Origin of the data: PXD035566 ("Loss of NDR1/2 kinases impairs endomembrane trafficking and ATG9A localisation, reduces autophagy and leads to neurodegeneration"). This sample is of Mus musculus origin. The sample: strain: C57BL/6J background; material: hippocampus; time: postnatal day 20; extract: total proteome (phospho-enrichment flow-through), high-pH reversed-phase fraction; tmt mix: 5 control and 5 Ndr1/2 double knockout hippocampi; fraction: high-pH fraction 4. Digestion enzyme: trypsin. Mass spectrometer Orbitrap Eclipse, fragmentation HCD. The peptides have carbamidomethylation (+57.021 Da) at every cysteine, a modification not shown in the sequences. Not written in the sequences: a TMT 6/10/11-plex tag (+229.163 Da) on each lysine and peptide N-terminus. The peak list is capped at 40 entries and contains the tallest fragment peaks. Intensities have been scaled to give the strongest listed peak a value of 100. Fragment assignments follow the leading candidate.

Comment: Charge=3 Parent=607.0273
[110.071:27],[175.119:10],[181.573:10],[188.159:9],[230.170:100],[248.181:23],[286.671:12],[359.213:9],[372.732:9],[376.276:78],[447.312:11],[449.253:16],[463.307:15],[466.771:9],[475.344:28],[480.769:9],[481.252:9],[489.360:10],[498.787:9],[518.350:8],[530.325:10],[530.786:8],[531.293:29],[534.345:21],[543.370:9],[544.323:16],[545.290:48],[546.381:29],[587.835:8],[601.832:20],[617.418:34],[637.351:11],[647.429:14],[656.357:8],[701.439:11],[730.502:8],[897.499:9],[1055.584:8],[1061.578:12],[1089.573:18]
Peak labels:
  376.276 y1 +K
  475.344 y2 +V
  546.381 y3 +A
  617.418 y4 +A
  730.502 y5 +L
  286.671 b3++ +ARD
  480.769 b7++
  1089.573 b8 +E
  545.290 b8++
  601.832 b9++ +L
  637.351 b10++ +A
  656.357 b4-NH3
  1061.578 a8
  230.170 intact tag
Putative IDs: {"ARDTVTSELAAVK": "99%"}
PTMs: only the fixed ones | Theoretical neutral mass: 1818.0617 Da | Intensity explained: 56% | Backbone bonds with an ion: 7 of 12 | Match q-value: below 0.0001 | From protein: Mitogen-activated protein kinase kinase kinase kinase 2 (Map4k2, Q61161) | Location: 33-45 | Taxon: Mus musculus | Observed mass: 1818.060 Da | Order not shown by the fragments: A1-D3, T4-S7